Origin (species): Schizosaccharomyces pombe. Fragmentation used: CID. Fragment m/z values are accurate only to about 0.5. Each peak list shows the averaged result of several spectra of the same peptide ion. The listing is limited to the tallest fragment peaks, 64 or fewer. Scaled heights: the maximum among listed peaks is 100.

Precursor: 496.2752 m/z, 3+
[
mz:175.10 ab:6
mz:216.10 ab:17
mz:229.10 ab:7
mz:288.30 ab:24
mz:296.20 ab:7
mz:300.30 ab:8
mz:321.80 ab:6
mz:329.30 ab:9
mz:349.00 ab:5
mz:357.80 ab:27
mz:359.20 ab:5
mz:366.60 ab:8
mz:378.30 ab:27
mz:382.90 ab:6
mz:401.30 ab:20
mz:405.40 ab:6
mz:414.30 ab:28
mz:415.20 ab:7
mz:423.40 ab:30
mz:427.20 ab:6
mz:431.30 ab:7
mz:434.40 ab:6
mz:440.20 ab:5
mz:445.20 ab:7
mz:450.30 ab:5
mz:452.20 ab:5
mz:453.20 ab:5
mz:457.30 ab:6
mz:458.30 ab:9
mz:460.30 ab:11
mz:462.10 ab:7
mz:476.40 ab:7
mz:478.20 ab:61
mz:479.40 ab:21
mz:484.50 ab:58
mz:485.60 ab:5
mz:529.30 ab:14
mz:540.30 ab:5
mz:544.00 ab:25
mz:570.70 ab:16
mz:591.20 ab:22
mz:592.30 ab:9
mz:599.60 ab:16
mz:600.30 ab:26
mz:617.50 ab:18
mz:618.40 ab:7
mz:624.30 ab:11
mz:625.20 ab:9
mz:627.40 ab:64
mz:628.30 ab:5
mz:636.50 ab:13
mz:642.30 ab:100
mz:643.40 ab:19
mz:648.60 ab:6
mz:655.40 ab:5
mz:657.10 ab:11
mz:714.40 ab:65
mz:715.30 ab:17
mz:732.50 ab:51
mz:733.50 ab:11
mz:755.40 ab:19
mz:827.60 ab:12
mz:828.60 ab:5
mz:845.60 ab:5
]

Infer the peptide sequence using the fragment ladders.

For precursor m/z 496.2752 and charge 3+: neutral mass 1485.804 Da.

From the C-terminus, the y series, with water plus one proton (19.018) as its origin:
y1 175.10: +156.08 = R
y2 288.30: +113.20 = L/I
y3 401.30: +113.00 = L/I
y5 617.50: +216.20 = a gap that may be C + L/I, or D + T, or E + S (this step gives no order)
y6 732.50: +115.00 = D
y7 845.60: +113.10 = L/I
What remains between the final y ion and the whole peptide (MH+)? 641.21 = a stretch that the mass alone does not identify

b ladder (N-terminus first), start = proton (1.007):
b2 216.10: +215.09 = a gap that may be K/Q + S, or N + T (this step gives no order)
b3 329.30: +113.20 = L/I
b4 458.30: +129.00 = E
b5 529.30: +71.00 = A
b6 642.30: +113.00 = L/I
b7 755.40: +113.10 = L/I

From these steps alone: [215.09 Da]LEALLD[216.20 Da]LLR. Any L could be I.

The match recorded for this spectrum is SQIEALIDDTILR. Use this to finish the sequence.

215.09 Da is SQ, whose residues add up to 215.091.
216.20 Da is DT, whose residues add up to 216.075.
Calculated mass 1485.804 Da; observed 1485.804 Da.

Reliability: very high
Fragment ions: 175.10: y1, 288.30: y2, 401.30: y3, 617.50: y5, 732.50: y6, 366.60: y6++, 845.60: y7, 423.40: y7++, 636.50: y11++, 216.10: b2, 329.30: b3, 458.30: b4, 529.30: b5, 642.30: b6, 321.80: b6++, 755.40: b7, 378.30: b7++, 544.00: b10++, 657.10: b12++, 627.40: y11-H2O++, 440.20: b4-H2O, 484.50: b9-H2O++, 600.30: b11++ or y5-NH3, 618.40: y5 13C, 643.40: b6 13C, 733.50: y6 13C